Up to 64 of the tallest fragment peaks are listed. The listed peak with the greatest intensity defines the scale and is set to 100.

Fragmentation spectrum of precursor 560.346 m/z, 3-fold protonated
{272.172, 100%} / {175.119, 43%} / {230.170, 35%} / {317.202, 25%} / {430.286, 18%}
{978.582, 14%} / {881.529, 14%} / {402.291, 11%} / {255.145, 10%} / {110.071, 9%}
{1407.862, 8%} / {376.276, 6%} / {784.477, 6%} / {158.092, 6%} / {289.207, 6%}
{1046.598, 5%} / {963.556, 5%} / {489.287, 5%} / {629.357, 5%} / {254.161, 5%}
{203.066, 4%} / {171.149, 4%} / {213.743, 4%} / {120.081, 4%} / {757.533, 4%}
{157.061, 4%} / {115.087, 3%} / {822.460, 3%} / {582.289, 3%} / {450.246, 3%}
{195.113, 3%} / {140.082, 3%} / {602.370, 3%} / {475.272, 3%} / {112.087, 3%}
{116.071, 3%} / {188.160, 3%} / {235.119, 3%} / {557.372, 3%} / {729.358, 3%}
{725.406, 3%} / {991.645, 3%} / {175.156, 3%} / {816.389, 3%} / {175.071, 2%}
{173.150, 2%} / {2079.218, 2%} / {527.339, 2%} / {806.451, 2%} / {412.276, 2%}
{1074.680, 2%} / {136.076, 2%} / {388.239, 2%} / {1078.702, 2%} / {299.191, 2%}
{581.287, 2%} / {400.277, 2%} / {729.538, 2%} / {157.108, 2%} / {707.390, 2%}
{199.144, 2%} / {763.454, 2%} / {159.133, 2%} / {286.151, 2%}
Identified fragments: y1 +R at 175.119 | y2 +P at 272.172 | b1 +(tmt)-S at 317.202 | b2 +L at 430.286 | b3 +P at 527.339 | b6 +PPK(tmt) at 1078.702 | b9 +LTD at 1407.862 | y1-H2O at 157.108 | y1-NH3 at 158.092 | y2-H2O at 254.161 | y2-NH3 at 255.145 | b2-H2O at 412.276 | a1 at 289.207 | a2 at 402.291 | internal PP at 195.113 | internal PK(tmt)LTD at 784.477 | internal PPK(tmt)LTD at 881.529 | immonium R-NH3 at 112.087 | intact tag at 230.170
Likeliest peptide: (tmt)-SLPPPK(tmt)LTDPR (confidence 99%)
Modified residues: a TMT 6/10/11-plex tag on the N-terminus and a TMT 6/10/11-plex tag on K6; Elemental formula: C71[13C]8H133N17[15N]2O20; Cleavages seen: 6 of 10; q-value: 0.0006; Measured neutral mass: 1678.016 Da; Residues whose order the peaks leave open: P4-K6, L7-D9

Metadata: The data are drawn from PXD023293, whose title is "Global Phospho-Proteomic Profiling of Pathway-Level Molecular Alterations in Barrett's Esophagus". The sample comes from Homo sapiens. Sample conditions: material: esophageal biopsy; multiplexed: Barrett's esophagus, paired adjacent normal and non-Barrett's control biopsies. Peptides were produced with trypsin as the protease. Source instrument: Q Exactive HF-X. Fragment peaks have been charge-reduced to 1+ wherever their charge could be determined.